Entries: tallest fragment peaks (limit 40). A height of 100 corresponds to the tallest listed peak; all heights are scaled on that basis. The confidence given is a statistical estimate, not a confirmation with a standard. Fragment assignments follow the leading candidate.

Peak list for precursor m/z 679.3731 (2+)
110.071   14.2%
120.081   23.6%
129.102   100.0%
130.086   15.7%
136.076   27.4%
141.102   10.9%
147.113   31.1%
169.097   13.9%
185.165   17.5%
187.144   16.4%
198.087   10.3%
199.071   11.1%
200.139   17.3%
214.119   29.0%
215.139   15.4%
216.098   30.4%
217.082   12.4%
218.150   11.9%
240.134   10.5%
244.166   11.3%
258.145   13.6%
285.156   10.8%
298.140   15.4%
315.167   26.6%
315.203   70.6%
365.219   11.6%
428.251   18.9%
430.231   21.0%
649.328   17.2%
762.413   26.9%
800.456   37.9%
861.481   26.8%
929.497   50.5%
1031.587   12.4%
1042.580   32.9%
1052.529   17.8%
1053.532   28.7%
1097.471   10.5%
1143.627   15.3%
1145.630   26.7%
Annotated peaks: none made
First choice: none found

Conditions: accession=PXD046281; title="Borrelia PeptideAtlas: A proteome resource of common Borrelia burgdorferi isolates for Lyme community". This sample is of Borreliella burgdorferi origin. Sample conditions: run type: fraction series; strain: B31-5A4; extract: total proteome, high pH reversed-phase fractionation; fraction: fraction 11.